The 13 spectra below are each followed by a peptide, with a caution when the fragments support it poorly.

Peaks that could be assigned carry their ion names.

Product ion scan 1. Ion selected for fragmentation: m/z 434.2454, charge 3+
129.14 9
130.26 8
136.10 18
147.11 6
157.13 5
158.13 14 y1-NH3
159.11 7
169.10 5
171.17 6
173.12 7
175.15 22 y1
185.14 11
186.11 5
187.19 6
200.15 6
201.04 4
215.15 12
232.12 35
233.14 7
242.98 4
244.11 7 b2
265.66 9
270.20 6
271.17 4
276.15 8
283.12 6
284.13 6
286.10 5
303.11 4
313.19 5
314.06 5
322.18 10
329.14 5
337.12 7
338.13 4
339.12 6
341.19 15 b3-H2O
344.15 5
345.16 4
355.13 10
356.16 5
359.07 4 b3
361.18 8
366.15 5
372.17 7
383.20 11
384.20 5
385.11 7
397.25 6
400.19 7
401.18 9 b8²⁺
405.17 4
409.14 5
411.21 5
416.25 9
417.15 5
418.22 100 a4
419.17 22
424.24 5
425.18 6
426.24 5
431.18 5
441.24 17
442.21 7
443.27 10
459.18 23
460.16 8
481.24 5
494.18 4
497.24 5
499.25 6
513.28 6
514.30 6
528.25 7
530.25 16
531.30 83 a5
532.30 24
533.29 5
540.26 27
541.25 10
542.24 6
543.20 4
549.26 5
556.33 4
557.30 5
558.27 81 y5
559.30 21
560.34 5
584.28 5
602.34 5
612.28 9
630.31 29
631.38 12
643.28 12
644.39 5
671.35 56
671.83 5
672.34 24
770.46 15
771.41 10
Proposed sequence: QDDSIIAGVKVR 70%; alternatively none of these 30%

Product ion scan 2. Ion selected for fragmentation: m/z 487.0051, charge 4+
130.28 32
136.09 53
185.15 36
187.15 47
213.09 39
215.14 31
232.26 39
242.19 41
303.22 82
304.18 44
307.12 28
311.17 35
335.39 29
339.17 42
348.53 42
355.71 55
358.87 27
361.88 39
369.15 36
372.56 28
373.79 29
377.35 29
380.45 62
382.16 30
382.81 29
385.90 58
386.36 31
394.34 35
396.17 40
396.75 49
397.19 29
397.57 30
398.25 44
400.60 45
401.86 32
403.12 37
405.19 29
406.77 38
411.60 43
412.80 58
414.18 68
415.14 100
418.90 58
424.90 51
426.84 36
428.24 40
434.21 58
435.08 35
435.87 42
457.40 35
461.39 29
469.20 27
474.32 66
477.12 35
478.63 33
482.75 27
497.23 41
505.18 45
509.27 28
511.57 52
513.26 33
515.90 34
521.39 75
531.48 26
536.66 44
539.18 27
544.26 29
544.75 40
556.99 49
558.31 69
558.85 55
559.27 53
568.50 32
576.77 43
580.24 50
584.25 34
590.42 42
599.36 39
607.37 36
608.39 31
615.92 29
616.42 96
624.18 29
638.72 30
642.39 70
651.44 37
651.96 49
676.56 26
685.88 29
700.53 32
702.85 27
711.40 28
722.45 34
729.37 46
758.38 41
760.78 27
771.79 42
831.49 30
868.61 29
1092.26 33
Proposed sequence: no reliable match

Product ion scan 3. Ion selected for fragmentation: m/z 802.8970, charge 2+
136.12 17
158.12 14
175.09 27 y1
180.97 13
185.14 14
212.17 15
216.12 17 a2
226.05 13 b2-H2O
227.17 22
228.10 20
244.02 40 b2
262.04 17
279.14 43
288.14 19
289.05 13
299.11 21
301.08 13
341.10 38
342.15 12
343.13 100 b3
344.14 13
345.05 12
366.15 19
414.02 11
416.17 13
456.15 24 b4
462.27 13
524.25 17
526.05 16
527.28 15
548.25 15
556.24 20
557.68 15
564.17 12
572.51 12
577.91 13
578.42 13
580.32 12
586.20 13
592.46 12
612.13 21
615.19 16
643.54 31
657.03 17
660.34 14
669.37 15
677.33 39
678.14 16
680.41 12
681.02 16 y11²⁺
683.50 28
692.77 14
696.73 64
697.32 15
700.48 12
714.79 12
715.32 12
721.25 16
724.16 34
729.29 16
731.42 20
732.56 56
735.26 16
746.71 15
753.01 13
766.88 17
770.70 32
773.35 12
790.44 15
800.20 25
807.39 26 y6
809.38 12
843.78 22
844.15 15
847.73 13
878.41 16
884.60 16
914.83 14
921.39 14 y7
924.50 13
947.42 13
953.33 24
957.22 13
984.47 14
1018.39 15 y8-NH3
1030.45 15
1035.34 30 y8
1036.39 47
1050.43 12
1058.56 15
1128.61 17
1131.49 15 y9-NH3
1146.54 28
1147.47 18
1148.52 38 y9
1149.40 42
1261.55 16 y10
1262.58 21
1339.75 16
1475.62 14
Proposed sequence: NEVIINNQFNQDR with an M+1 precursor 90%
Formula: C67H106N22O24
Explained intensity: 19%
Stretches of unproven order: N1-E2, Q8-D12

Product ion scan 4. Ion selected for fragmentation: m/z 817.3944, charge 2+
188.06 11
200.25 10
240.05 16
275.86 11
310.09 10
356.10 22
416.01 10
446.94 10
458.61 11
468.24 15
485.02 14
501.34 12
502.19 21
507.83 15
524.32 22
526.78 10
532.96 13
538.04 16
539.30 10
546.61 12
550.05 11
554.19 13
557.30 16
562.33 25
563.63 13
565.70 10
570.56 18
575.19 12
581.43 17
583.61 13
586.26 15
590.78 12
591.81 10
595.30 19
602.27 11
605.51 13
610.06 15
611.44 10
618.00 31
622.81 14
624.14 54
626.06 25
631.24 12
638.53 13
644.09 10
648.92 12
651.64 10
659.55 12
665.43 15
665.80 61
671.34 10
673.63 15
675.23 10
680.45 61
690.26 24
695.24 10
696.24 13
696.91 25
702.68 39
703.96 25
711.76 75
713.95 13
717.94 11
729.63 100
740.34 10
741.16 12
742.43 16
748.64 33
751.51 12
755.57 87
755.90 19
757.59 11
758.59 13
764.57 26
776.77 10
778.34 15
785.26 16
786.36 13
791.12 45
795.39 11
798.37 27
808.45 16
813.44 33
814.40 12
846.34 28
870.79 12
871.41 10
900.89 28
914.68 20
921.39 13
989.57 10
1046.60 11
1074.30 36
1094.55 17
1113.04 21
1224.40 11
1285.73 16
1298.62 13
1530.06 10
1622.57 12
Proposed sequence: unassigned

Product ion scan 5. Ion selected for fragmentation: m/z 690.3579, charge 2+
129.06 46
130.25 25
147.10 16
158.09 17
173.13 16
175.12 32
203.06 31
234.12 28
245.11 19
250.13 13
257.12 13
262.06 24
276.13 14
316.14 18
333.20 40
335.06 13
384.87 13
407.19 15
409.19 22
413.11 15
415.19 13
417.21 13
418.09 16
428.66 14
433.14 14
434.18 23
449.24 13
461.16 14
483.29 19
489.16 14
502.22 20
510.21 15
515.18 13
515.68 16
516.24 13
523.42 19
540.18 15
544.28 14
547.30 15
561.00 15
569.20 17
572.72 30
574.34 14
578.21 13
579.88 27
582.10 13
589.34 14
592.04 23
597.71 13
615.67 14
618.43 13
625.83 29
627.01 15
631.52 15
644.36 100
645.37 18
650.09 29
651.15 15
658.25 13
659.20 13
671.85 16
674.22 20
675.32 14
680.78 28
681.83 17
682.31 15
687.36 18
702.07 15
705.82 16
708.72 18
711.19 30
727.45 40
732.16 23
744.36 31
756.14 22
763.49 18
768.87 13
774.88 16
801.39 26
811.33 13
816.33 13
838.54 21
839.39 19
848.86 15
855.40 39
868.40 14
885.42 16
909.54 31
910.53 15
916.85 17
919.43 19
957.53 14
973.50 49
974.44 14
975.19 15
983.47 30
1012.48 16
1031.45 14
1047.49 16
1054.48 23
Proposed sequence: not identified

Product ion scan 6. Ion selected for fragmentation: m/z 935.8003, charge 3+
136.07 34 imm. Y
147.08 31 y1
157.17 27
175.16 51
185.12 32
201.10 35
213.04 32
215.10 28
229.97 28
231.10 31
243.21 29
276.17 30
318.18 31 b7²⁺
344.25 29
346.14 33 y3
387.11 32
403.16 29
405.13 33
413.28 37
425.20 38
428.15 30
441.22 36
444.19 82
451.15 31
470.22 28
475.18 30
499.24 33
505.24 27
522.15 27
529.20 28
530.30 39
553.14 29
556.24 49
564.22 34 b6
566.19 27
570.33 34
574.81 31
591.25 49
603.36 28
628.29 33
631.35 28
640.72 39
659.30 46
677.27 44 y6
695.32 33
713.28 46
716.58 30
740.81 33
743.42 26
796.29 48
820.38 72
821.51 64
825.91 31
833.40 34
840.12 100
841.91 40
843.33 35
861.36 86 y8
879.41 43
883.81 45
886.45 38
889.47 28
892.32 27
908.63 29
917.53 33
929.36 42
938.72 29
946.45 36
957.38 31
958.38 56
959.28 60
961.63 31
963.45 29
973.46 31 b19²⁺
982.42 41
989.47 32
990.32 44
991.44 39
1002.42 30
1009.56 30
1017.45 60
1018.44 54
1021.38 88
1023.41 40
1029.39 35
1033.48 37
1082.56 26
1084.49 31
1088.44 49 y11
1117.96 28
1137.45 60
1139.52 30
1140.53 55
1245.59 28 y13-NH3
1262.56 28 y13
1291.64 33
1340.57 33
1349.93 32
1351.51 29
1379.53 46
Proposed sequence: AGVQAHAWLFYPTTSSGGIALTDDAQK 55%; alternatively none of these 45%

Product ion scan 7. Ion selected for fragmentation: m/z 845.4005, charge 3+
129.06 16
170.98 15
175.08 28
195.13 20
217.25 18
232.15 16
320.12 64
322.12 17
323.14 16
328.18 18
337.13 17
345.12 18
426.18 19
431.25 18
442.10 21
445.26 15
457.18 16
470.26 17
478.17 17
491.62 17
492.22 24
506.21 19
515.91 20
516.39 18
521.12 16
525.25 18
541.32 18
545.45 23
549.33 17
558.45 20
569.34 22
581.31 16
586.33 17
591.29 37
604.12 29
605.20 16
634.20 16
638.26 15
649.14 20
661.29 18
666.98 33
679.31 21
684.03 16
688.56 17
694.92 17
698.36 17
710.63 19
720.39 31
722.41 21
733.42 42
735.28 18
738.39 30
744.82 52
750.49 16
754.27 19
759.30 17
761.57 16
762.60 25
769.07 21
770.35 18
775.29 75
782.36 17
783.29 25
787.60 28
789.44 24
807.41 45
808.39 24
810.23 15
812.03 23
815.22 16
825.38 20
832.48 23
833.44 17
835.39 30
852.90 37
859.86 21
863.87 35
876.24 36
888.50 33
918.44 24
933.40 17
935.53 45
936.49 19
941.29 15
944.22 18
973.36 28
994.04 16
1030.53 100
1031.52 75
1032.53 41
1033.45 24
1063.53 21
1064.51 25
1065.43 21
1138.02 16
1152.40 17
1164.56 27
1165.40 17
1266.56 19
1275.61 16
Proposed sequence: unidentified

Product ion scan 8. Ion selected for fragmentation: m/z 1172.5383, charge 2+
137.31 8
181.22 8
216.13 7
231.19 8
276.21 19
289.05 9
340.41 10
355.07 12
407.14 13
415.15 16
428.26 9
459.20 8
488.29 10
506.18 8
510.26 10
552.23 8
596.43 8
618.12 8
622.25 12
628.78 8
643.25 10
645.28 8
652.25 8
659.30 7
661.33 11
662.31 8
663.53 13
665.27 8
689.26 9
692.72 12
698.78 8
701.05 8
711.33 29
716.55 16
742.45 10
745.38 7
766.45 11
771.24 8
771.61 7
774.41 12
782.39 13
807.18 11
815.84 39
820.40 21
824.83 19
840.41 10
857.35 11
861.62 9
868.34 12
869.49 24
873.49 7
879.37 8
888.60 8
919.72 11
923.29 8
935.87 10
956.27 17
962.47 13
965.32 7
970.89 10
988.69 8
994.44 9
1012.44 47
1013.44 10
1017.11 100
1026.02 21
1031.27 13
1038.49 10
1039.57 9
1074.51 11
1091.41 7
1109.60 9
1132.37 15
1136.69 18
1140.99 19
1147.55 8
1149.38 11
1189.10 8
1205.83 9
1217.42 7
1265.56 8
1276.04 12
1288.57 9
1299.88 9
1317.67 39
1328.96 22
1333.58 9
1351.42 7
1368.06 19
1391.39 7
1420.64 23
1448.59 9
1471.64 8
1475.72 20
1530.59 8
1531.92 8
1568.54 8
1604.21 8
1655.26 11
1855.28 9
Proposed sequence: not identified

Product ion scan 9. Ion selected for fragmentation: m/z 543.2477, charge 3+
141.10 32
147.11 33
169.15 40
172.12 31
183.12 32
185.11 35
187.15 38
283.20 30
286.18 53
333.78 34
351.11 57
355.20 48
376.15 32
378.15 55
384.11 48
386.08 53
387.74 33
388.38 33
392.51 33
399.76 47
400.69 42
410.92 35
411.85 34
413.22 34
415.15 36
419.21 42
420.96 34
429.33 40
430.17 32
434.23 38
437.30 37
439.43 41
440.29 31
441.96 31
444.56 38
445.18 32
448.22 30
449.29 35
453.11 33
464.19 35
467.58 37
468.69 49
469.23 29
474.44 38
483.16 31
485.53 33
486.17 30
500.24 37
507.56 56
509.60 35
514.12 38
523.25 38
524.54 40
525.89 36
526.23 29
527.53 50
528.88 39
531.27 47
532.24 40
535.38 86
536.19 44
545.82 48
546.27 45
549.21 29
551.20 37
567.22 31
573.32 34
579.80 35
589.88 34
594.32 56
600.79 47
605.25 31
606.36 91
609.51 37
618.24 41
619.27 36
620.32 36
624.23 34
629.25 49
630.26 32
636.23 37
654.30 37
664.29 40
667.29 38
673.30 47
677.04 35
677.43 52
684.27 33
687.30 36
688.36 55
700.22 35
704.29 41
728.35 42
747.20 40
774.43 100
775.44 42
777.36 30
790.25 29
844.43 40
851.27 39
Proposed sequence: unidentified

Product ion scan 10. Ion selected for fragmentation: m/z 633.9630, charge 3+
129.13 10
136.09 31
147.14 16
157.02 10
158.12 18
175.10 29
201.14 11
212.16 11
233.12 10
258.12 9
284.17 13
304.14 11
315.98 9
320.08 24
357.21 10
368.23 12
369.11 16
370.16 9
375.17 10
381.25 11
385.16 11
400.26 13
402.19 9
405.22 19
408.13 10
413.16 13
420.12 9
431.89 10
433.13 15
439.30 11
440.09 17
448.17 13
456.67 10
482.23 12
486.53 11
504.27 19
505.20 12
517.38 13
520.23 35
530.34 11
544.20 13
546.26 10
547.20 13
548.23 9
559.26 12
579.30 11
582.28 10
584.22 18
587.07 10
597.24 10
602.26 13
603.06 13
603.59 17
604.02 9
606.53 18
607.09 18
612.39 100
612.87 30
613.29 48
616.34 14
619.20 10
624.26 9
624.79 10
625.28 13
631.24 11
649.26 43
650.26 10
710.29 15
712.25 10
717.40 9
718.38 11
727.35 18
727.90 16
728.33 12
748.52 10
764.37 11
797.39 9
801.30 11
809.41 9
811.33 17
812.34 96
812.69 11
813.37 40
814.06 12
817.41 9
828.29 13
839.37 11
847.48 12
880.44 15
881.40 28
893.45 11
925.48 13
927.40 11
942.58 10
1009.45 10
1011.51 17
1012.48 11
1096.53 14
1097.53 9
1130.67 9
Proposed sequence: unassigned

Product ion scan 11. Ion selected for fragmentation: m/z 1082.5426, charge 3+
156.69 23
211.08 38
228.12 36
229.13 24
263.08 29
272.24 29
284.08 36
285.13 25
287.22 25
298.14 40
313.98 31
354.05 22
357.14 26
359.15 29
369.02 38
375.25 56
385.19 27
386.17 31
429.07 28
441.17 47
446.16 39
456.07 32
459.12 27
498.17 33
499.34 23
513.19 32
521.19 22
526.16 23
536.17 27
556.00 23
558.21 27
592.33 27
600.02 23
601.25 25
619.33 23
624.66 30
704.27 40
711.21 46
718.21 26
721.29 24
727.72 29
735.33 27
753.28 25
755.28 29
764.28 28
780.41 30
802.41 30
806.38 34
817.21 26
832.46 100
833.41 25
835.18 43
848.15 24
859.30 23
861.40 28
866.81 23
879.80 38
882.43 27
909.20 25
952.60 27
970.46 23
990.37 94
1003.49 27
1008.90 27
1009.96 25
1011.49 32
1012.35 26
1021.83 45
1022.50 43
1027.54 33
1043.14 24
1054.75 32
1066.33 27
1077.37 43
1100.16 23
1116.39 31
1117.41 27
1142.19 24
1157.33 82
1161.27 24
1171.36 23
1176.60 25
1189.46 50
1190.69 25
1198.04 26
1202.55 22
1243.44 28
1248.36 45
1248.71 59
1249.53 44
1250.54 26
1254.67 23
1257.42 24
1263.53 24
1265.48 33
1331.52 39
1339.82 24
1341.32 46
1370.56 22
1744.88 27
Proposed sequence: none found

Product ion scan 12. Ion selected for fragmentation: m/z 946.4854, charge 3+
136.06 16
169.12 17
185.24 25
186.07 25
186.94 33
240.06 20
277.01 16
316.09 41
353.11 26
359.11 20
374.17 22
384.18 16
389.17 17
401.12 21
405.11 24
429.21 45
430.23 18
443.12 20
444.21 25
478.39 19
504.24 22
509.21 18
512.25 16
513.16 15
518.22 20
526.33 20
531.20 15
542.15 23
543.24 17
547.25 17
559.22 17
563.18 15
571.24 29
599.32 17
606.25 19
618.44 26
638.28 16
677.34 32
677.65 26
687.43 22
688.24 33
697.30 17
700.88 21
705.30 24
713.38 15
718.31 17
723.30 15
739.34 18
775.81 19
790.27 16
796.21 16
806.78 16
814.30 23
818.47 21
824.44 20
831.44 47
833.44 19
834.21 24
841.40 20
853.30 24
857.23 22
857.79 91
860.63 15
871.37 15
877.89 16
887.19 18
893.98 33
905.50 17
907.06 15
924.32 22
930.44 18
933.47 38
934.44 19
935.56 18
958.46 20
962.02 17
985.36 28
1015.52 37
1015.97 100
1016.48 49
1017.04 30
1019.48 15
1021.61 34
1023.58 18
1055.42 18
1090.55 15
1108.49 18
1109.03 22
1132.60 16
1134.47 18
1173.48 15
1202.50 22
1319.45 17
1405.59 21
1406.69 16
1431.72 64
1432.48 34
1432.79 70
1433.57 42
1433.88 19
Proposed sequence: unassigned

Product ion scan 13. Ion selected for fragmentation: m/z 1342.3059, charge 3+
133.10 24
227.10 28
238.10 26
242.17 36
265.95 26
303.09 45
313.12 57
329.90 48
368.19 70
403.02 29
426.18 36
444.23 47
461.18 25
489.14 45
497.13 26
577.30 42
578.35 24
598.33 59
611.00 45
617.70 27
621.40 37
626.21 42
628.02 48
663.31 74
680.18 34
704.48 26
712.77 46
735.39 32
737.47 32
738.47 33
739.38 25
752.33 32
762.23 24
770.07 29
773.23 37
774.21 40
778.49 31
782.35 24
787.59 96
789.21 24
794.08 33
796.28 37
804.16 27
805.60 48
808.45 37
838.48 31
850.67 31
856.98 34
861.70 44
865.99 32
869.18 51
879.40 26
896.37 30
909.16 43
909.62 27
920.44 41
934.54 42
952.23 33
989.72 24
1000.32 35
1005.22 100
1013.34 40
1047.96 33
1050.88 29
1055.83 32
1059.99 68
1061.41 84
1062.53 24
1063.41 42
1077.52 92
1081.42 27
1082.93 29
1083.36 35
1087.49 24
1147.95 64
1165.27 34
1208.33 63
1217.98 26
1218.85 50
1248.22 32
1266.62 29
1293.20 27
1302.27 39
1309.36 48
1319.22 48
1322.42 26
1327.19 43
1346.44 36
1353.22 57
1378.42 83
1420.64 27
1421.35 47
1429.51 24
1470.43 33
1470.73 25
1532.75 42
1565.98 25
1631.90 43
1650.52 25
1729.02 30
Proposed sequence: no peptide assigned

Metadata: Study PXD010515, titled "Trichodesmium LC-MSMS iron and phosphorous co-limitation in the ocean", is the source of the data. Sample organism: Trichodesmium erythraeum IMS101. Recorded for this sample: strain: IMS101. Cleavage enzyme: trypsin. MS used: Orbitrap Fusion. Low-resolution MS/MS; allow 0.5 m/z on fragment masses.